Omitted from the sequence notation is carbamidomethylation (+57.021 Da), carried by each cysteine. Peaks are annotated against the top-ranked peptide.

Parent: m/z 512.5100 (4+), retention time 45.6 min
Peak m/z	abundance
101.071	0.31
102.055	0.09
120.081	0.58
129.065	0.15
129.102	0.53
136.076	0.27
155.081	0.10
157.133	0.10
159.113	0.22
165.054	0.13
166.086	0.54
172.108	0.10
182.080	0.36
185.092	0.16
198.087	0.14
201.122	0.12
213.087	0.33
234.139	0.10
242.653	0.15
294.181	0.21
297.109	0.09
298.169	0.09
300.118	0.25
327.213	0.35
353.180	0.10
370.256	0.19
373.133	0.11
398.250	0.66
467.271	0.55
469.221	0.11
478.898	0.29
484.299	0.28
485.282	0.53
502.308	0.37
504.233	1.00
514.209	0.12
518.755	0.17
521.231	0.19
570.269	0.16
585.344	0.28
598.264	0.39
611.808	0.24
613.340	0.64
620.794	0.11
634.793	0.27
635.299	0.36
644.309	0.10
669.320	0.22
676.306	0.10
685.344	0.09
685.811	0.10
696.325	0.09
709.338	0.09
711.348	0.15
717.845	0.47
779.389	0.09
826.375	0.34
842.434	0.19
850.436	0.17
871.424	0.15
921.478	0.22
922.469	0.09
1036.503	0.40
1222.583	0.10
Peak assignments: 101.071 = imm(Q), 102.055 = imm(E), 120.081 = imm(F), 166.086 = y1, 185.092 = int PD-CO, 213.087 = int PD, 234.139 = b5-H2O(2+), 294.181 = y2, 298.169 = b6-H2O(2+), 300.118 = int PDS, 327.213 = b3, 370.256 = a4, 398.250 = b4, 467.271 = b5-H2O, 478.898 = y13(3+), 485.282 = b5, 514.209 = int PDSVD, 518.755 = y9(2+), 585.344 = a6, 611.808 = y11(2+), 613.340 = b6, 669.320 = y12(2+), 709.338 = y13-NH3(2+), 717.845 = y13(2+), 850.436 = y7, 921.478 = y8, 1036.503 = y9
Leading candidate: RAVASQPDSVDAAERAEKF 99%
Molecular formula: C86H139N27O31
Calculated mass: 2046.0130 Da
Matched intensity: 52%
Bond coverage: 11 of 18
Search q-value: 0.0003
Protein match: 4'-phosphopantetheine phosphatase (PANK4, Q9NVE7)
Species: Homo sapiens

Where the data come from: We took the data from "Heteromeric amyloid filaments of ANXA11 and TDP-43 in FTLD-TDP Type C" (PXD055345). The biological material was derived from Homo sapiens. Sample details: material: prefrontal cortex, sarkosyl-insoluble filament extract; clinical group: FTLD-TDP type C; extract: sarkosyl-insoluble, chymotrypsin digest; fraction: 1. Enzyme: chymotrypsin. The spectra come from Q Exactive Plus, and fragmentation was by HCD.